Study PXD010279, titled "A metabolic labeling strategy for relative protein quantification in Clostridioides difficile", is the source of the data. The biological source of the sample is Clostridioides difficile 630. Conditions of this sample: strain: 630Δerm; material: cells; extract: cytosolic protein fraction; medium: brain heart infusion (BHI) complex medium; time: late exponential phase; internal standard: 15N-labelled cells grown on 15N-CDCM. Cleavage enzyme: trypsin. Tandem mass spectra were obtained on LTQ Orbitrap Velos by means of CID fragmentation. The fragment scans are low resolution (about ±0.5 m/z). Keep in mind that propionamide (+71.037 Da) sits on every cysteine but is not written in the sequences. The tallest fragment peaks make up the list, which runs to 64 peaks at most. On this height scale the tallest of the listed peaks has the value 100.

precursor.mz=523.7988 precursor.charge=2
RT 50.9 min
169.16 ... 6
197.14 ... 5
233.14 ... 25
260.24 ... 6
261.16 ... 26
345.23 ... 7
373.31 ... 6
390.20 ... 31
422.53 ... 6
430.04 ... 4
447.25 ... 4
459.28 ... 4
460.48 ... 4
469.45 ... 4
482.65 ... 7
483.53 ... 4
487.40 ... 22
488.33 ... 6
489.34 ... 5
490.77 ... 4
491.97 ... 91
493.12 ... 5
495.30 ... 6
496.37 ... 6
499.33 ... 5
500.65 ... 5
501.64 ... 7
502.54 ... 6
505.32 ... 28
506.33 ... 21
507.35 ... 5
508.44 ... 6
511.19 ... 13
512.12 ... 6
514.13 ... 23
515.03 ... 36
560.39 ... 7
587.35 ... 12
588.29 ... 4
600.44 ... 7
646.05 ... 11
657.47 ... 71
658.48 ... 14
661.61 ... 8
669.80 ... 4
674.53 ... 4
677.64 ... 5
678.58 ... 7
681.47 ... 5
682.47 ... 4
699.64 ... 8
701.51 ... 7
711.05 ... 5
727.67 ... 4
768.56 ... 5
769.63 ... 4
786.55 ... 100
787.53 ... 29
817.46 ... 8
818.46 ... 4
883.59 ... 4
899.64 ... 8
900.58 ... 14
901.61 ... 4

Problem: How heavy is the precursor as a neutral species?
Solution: With 1.00728 as the proton mass, (m/z − 1.00728) × 2 = 1045.583 Da.

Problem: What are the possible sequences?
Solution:
  M(ox)LEGINLIK 0.99

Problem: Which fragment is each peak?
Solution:
m/z 786.55: y7
m/z 657.47: y6
m/z 515.03: precursor-H2O^2+
m/z 390.20: b3
m/z 261.16: b2
m/z 233.14: a2
m/z 487.40: y4
m/z 658.48: y6 13C
m/z 900.58: b8
m/z 899.64: y8
m/z 560.39: b5
m/z 600.44: y5
m/z 373.31: y3
m/z 260.24: y2
m/z 488.33: y4 13C
m/z 768.56: y7-H2O
m/z 901.61: b8 13C
m/z 674.53: b6
m/z 883.59: b8-NH3
m/z 447.25: b4

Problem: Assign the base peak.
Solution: Assignment for m/z 786.55: y7, i.e. the last 7 residues (EGINLIK), charge 1+.